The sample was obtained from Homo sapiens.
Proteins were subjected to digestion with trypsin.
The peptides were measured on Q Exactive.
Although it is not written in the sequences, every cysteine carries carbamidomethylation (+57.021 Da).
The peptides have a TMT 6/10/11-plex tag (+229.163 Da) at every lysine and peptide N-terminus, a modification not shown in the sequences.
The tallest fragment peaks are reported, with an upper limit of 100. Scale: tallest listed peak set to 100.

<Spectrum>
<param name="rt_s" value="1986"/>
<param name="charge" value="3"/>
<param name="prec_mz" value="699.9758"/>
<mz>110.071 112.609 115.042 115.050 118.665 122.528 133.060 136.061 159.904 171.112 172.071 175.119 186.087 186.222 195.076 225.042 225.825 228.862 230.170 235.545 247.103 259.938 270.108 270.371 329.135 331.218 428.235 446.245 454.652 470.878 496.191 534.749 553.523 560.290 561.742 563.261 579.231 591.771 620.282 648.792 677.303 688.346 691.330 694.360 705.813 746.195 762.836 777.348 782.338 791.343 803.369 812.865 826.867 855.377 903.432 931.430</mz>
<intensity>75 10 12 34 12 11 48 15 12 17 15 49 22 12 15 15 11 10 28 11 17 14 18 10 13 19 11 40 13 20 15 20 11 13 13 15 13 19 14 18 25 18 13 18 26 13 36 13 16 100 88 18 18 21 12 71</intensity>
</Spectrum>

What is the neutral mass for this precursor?
The expression (m/z − 1.00728) × 3 evaluates to 2096.906 Da.

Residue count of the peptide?
25 residues long.

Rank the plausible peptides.
- TDNAGDQHGGGGGGGGGAGAAGGGG [confident, 99%]

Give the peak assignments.
110.071 (immonium H), 115.050 (y2-H2O), 133.060 (y2), 172.071 (y3-H2O), 186.087 (int(NA)), 230.170 (cleaved tag), 247.103 (y4), 331.218 (b1), 428.235 (b2-H2O), 446.245 (b2), 534.749 (b8 2+), 560.290 (b3), 563.261 (b9 2+), 591.771 (b10 2+), 620.282 (b11 2+), 648.792 (b12 2+), 677.303 (b13 2+), 688.346 (b5), 705.813 (b14 2+), 762.836 (b16 2+), 782.338 (b17-H2O 2+), 791.343 (b17 2+), 803.369 (b6), 826.867 (b18 2+), 855.377 (b19 2+), 903.432 (a7), 931.430 (b7)

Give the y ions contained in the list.
y2 and y4.